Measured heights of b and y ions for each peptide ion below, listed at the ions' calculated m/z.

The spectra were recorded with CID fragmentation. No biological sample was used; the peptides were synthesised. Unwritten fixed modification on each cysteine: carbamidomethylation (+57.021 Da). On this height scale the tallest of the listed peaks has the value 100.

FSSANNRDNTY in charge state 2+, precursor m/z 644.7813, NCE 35
182.0812 [2] [y1]
235.1077 [11] [b2]
283.1288 [24] [y2]
322.1397 [2] [b3]
334.6536 [2] [y5++]
393.1768 [5] [b4]
397.1718 [3] [y3]
448.6965 [4] [y7++]
484.2150 [3] [y8++]
503.7205 [11] [b9++]
507.2198 [8] [b5]
512.1987 [3] [y4]
527.7311 [66] [y9++]
554.2443 [100] [b10++]
571.2471 [13] [y10++]
621.2627 [7] [b6]
668.2998 [14] [y5]
777.3638 [23] [b7]
782.3428 [27] [y6]
892.3907 [25] [b8]
896.3857 [48] [y7]
967.4228 [18] [y8]
1006.4337 [42] [b9]
1054.4548 [39] [y9]
1107.4813 [8] [b10]
1141.4868 [5] [y10]

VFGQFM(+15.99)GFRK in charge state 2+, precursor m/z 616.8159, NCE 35
247.1441 [14] [b2]
303.2139 [8] [y2]
304.1656 [4] [b3]
401.2074 [5] [y6++]
432.2242 [7] [b4]
450.2823 [3] [y3]
493.7475 [100] [y8++]
507.3038 [24] [y4]
543.7631 [5] [b9++]
567.2817 [57] [y9++]
579.2925 [8] [b5]
654.3392 [18] [y5]
726.3279 [3] [b6]
783.3494 [4] [b7]
801.4076 [37] [y6]
929.4662 [5] [y7]
930.4178 [7] [b8]
986.4877 [54] [y8]
1086.5189 [8] [b9]
1133.5560 [2] [y9]

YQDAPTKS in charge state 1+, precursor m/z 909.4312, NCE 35
335.1925 [2] [y3]
407.1561 [2] [b3]
432.2453 [100] [y4]
478.1932 [10] [b4]
503.2824 [89] [y5]
575.2460 [6] [b5]
618.3093 [19] [y6]
676.2937 [14] [b6]
804.3887 [37] [b7]

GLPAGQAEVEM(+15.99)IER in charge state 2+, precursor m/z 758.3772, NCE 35
304.1616 [2] [y2]
339.2027 [1] [b4]
396.2242 [1] [b5]
417.2456 [2] [y3]
524.2827 [3] [b6]
564.2810 [4] [y4]
595.3198 [4] [b7]
673.3245 [100] [y12++]
693.3236 [8] [y5]
724.3624 [3] [b8]
792.3920 [5] [y6]
823.4308 [4] [b9]
921.4346 [7] [y7]
952.4734 [3] [b10]
992.4717 [10] [y8]
1099.5088 [1] [b11]
1120.5303 [3] [y9]
1177.5518 [7] [y10]
1212.5929 [2] [b12]
1248.5889 [1] [y11]
1341.6355 [3] [b13]
1345.6416 [2] [y12]

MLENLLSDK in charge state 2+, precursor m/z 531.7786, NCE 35
245.1318 [20] [b2]
262.1397 [2] [y2]
349.1718 [26] [y3]
374.1744 [6] [b3]
462.2558 [16] [y4]
466.2584 [4] [y8++]
488.2173 [3] [b4]
575.3399 [4] [y5]
601.3014 [7] [b5]
689.3828 [22] [y6]
714.3855 [10] [b6]
801.4175 [4] [b7]
818.4254 [100] [y7]
916.4445 [3] [b8]
931.5095 [22] [y8]

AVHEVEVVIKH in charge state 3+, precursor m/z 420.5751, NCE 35
142.5895 [6] [y2++]
156.0768 [20] [y1]
171.1128 [6] [b2]
199.1315 [6] [y3++]
248.6657 [19] [y4++]
284.1717 [3] [y2]
298.2000 [61] [y5++]
308.1717 [12] [b3]
333.1663 [10] [b6++]
362.7213 [7] [y6++]
382.7005 [33] [b7++]
397.2558 [49] [y3]
412.2554 [19] [y7++]
432.2347 [1] [b8++]
437.2143 [3] [b4]
476.7767 [9] [y8++]
488.7767 [3] [b9++]
496.3242 [32] [y4]
536.2827 [9] [b5]
545.3062 [100] [y9++]
552.8242 [10] [b10++]
595.3926 [10] [y5]
665.3253 [35] [b6]
764.3937 [14] [b7]
863.4622 [3] [b8]
976.5462 [4] [b9]

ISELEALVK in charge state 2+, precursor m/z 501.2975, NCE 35
147.1128 [2] [y1]
201.1234 [23] [b2]
246.1812 [7] [y2]
330.1660 [8] [b3]
359.2653 [5] [y3]
401.2395 [3] [y7++]
430.3024 [13] [y4]
443.2500 [10] [b4]
444.7555 [6] [y8++]
559.3450 [29] [y5]
572.2926 [4] [b5]
643.3297 [5] [b6]
672.4291 [39] [y6]
756.4138 [7] [b7]
801.4716 [100] [y7]
855.4822 [11] [b8]
888.5037 [53] [y8]

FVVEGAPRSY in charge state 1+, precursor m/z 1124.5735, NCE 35
522.2671 [12] [y4]
593.3042 [3] [y5]
603.3137 [5] [b6]
650.3256 [100] [y6]
779.3682 [5] [y7]
856.4676 [25] [b8]
878.4366 [5] [y8]
943.4996 [39] [b9]
977.5051 [3] [y9]

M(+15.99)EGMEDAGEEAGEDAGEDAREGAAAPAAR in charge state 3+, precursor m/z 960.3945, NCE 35
277.0853 [2] [b2]
334.1067 [7] [b3]
414.2459 [3] [y4]
465.1472 [4] [b4]
485.2831 [5] [y5]
520.7834 [30] [y11++]
556.3202 [4] [y6]
578.2969 [7] [y12++]
594.1898 [5] [b5]
627.3573 [3] [y7]
642.8182 [2] [y13++]
671.3289 [21] [y14++]
684.3787 [6] [y8]
706.8475 [42] [y15++]
709.2167 [10] [b6]
764.3610 [24] [y16++]
780.2538 [7] [b7]
813.4213 [5] [y9]
828.8823 [10] [y17++]
837.2753 [3] [b8]
857.3930 [65] [y18++]
892.9116 [51] [y19++]
1021.9541 [21] [y21++]
1033.8811 [2] [b20++]
1040.5596 [8] [y11]
1050.4648 [100] [y22++]
1085.9834 [59] [y23++]
1095.3605 [5] [b10]
1098.4025 [2] [b21++]
1126.9132 [1] [b22++]
1143.4969 [71] [y24++]
1162.4318 [3] [b23++]
1166.3976 [6] [b11]
1197.9503 [1] [b24++]
1208.0182 [51] [y25++]
1233.4689 [3] [b25++]
1273.5385 [16] [y26++]
1302.0492 [48] [y27++]
1352.4617 [2] [b13]
1353.0323 [3] [b28++]
1366.5704 [3] [y28++]
1412.6876 [2] [y15]
1467.4886 [3] [b14]
1538.5258 [2] [b15]
1839.6167 [3] [b18]

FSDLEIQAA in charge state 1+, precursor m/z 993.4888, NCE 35
289.1506 [2] [y3]
350.1347 [2] [b3]
402.2347 [2] [y4]
463.2187 [3] [b4]
531.2773 [2] [y5]
592.2613 [15] [b5]
644.3614 [2] [y6]
705.3454 [34] [b6]
833.4039 [54] [b7]
846.4203 [5] [y8]
904.4411 [100] [b8]

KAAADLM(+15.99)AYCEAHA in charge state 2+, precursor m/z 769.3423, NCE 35
227.1139 [8] [y2]
271.1765 [4] [b3]
298.1510 [16] [y3]
342.2136 [8] [b4]
394.7022 [2] [b8++]
411.1660 [4] [y7++]
427.1936 [8] [y4]
457.2405 [31] [b5]
476.2339 [3] [b9++]
484.6837 [3] [y8++]
541.2257 [3] [y9++]
556.2492 [2] [b10++]
570.3246 [18] [b6]
587.2242 [30] [y5]
598.7392 [5] [y10++]
620.7704 [7] [b11++]
634.2578 [5] [y11++]
656.2890 [9] [b12++]
669.7763 [9] [y12++]
705.2949 [30] [y13++]
717.3600 [20] [b7]
724.8185 [100] [b13++]
750.2875 [23] [y6]
788.3971 [6] [b8]
821.3246 [25] [y7]
951.4604 [17] [b9]
968.3600 [18] [y8]
1081.4441 [36] [y9]
1111.4911 [12] [b10]
1196.4711 [12] [y10]
1240.5337 [24] [b11]
1267.5082 [10] [y11]
1311.5708 [51] [b12]
1338.5453 [19] [y12]
1409.5824 [7] [y13]